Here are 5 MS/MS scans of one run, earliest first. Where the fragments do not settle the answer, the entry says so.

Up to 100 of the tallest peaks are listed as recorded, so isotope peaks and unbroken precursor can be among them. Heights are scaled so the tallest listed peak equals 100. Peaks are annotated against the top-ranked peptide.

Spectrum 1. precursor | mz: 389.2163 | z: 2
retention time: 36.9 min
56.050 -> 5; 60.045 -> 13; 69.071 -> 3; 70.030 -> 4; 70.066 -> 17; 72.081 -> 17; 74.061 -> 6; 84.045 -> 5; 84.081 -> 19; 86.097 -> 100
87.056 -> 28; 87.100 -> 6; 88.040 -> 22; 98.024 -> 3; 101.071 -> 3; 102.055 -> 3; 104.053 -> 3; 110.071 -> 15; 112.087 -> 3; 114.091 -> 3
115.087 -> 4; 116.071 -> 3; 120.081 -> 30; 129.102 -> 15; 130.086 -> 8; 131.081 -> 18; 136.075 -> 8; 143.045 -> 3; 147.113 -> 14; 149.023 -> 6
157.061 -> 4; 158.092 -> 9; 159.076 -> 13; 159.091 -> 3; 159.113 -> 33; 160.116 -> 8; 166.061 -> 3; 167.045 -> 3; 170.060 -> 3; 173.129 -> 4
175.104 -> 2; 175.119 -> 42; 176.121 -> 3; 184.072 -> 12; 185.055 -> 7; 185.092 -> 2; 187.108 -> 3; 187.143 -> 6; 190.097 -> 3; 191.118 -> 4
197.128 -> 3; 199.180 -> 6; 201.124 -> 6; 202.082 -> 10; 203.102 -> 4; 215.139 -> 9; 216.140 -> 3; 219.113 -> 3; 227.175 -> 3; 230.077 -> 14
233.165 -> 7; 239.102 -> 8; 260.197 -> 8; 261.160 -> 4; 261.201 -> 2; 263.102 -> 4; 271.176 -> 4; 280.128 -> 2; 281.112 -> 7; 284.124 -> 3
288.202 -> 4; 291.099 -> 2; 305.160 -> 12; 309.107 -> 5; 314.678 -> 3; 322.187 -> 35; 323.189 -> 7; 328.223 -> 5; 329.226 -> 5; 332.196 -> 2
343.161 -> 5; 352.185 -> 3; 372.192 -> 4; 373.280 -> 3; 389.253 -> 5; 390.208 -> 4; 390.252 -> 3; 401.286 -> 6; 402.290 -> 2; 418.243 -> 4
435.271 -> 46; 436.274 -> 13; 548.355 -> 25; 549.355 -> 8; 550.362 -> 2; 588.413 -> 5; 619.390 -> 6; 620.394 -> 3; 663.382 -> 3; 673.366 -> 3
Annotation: none made
Possible peptides: none found
Neutral mass: 776.418 Da

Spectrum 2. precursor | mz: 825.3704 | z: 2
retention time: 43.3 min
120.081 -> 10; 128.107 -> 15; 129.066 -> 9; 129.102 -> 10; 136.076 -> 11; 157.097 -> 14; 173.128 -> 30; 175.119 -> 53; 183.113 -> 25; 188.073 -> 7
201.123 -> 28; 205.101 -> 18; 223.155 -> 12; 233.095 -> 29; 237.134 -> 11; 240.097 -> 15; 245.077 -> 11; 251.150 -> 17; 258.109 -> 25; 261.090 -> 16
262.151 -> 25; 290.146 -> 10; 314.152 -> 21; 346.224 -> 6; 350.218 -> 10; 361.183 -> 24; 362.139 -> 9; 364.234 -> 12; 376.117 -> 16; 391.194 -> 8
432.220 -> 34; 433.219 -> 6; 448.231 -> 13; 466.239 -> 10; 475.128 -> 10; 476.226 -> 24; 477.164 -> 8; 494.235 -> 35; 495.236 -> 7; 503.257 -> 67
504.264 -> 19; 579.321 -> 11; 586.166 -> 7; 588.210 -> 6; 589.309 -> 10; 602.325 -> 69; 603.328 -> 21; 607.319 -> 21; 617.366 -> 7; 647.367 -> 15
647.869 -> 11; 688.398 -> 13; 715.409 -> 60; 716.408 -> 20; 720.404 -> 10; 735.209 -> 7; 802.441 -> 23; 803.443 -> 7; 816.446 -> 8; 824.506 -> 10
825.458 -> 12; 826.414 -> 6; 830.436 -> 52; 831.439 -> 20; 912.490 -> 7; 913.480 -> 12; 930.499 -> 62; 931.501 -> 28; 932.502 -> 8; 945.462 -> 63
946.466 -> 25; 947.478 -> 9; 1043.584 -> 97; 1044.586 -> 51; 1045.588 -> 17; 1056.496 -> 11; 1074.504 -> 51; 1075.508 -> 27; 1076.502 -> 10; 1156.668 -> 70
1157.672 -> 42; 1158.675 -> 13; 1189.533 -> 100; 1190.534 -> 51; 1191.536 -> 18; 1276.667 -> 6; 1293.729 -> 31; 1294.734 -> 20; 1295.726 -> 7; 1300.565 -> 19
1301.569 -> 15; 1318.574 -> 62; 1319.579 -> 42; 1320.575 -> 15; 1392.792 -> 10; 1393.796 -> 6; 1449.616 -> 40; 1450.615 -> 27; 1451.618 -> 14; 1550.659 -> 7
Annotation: none made
Possible peptides: no peptide assigned
Neutral mass: 1648.726 Da
Seems to contain ions of: EQVHLIQNAIIESR, 2+, precursor 825.45. Ions: y1 (175.119) | b2 (258.109) | y2 (262.151) | y3 (391.194) | b4 (494.235) | b5 (607.319) | y5 (617.366) | y6 (688.398) | b6 (720.404) | y7 (802.441) | y8 (930.499) | y9 (1043.584) | y10 (1156.668) | y11 (1293.729) | y12 (1392.792)

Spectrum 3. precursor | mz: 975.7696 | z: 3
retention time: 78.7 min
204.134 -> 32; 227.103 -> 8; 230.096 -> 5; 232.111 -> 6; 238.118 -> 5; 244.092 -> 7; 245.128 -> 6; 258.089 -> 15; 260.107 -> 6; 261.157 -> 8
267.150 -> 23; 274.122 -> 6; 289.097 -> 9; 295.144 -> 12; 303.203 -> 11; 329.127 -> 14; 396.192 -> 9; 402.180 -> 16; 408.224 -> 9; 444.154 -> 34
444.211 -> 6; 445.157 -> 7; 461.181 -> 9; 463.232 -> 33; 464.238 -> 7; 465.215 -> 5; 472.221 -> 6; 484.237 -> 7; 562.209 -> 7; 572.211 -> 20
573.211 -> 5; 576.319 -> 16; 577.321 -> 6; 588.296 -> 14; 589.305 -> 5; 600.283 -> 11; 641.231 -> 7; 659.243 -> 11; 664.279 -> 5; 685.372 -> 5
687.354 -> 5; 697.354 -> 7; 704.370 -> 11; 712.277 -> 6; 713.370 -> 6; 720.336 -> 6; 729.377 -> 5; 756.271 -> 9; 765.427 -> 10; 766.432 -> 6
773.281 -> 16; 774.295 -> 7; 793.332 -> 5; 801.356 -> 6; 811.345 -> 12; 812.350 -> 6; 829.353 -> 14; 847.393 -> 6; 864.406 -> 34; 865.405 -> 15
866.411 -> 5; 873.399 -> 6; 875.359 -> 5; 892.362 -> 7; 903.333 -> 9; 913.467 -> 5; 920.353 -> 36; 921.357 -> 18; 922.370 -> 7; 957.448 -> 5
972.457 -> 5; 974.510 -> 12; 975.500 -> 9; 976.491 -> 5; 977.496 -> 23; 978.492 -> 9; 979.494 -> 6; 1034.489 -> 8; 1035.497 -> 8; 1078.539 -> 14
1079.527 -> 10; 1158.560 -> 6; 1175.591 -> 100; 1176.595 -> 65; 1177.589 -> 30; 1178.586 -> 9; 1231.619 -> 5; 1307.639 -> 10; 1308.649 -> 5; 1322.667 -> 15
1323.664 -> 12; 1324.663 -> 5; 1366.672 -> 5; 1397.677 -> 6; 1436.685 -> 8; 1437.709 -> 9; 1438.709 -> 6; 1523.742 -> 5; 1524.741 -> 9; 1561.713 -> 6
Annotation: none made
Possible peptides: no peptide assigned
Neutral mass: 2924.287 Da
Seems to contain ions of: FFTSSC(+57.02)VPC(+57.02)ADQSNFPTLC(+57.02)QLC(+57.02)VGK, 3+, precursor 975.10. Ions: y2 (204.134) | b2 (295.144) | y3 (303.203) | b3 (396.192) | y4 (463.232) | y5 (576.319) | b7 (829.353) | y7 (864.406) | y8 (977.496) | y9 (1078.539) | y10 (1175.591) | y11 (1322.667) | y13 (1523.742)

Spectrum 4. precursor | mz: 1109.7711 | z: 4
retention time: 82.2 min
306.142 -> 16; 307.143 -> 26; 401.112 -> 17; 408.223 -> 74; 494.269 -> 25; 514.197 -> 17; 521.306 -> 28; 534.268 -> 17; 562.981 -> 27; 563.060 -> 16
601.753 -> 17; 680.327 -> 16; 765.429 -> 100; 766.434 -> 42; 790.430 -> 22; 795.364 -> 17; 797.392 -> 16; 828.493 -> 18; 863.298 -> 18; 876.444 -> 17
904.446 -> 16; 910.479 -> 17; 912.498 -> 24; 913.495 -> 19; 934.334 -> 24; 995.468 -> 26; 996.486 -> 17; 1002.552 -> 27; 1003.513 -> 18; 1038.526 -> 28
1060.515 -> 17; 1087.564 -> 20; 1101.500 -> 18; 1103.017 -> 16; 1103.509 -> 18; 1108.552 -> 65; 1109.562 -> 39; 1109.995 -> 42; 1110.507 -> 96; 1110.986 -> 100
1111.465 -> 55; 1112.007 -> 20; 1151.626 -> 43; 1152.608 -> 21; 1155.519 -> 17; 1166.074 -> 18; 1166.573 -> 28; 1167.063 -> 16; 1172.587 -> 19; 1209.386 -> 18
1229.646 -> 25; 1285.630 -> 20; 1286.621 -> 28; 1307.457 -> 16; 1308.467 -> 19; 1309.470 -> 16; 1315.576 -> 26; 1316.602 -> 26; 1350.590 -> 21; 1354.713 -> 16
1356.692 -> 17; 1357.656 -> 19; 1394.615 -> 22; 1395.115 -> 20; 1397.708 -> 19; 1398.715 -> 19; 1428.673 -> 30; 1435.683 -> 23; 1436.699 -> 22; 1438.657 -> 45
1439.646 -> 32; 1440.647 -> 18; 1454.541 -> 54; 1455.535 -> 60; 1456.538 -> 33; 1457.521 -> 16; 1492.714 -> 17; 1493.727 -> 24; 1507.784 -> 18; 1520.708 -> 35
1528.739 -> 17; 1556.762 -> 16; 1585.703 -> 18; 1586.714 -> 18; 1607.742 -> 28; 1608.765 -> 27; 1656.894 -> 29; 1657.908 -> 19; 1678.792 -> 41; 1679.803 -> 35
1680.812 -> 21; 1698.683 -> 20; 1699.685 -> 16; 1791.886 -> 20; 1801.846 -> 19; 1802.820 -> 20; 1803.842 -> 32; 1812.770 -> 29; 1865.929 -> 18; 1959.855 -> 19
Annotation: none made
Possible peptides: unknown
Neutral mass: 4435.055 Da

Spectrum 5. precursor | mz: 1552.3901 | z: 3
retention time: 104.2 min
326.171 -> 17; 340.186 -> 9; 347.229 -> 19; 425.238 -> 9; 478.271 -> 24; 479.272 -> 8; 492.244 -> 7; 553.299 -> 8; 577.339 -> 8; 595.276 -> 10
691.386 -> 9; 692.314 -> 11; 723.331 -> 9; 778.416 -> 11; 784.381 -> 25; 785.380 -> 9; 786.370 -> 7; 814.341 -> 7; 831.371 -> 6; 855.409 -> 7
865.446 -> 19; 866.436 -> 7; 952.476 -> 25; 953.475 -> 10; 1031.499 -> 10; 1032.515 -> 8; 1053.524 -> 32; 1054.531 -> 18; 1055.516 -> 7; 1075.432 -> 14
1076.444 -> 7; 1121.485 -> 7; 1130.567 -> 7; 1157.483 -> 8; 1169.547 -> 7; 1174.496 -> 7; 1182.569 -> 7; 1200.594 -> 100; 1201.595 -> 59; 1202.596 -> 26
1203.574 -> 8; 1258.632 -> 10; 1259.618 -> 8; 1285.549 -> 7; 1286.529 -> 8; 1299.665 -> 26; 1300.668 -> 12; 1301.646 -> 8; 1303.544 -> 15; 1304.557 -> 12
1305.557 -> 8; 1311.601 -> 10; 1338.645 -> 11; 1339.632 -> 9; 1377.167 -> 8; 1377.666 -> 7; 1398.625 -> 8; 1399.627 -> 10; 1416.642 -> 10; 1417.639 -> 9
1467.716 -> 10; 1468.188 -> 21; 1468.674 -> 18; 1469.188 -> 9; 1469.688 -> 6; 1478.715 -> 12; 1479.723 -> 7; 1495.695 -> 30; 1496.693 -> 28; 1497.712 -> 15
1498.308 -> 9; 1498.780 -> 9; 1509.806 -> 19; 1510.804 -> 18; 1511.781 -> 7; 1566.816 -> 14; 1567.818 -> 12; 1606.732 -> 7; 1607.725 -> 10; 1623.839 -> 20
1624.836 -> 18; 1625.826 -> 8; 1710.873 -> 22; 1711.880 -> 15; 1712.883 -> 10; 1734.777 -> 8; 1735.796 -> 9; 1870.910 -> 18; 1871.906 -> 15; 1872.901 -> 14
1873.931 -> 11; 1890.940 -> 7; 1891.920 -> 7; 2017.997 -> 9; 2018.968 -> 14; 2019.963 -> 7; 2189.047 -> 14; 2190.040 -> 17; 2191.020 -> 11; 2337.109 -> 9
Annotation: none made
Possible peptides: none found
Neutral mass: 4654.148 Da

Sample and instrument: Sample organism: Ovis aries. The sample: strain: hair sheep. The proteins were cleaved with trypsin. These spectra were measured on Q Exactive Plus.